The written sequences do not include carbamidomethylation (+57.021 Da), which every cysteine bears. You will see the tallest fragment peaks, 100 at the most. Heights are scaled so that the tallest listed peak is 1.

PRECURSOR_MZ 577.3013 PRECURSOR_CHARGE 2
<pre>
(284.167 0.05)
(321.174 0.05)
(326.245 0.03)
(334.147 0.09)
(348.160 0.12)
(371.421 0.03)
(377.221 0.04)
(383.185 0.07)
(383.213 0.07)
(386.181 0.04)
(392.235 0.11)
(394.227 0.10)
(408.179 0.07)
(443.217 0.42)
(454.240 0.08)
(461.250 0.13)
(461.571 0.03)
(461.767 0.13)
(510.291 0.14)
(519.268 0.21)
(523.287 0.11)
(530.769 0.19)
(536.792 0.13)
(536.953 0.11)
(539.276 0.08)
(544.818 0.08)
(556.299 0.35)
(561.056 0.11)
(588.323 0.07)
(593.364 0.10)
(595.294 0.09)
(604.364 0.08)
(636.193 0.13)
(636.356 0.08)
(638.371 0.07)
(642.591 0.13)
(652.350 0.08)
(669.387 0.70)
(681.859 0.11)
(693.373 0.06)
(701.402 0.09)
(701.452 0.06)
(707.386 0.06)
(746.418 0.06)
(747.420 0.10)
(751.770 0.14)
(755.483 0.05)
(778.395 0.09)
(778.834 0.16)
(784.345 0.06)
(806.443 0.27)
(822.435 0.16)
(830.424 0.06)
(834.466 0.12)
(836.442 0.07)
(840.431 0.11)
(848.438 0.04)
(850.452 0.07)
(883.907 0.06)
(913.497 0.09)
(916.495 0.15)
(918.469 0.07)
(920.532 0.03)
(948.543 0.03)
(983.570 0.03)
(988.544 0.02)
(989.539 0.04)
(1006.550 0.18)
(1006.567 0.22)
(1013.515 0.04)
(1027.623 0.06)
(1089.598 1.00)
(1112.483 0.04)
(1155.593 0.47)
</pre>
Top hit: M(+15.99)SIHLIHMR
Reliability: confident
PTMs: oxidation on M1 | Intensity explained: 27% | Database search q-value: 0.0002 | Source protein: HIG1 domain family member 1A, mitochondrial (Higd1a, Q9JLR9)
Fragment assignments: y_3 = 443.217; y_4 = 556.299; y_5 = 669.387; y_6 = 806.443; y_8 = 1006.567; b_3 = 348.160; b_7 = 848.438; y_4-NH3 = 539.276; y_5-NH3 = 652.350; y_8-H2O = 988.544; y_8-NH3 = 989.539; b_6-H2O = 693.373; b_7-H2O = 830.424

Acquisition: The sample was taken from Mus musculus. Sample conditions: treatment: proximity-dependent biotinylation of Lima1 interactors; extract: anti-biotin antibody enrichment of biotinylated peptides. Proteolysis: trypsin. Spectrometer: timsTOF Pro. Multiply charged fragments may be listed at their singly charged m/z, since the data were charge-deconvoluted.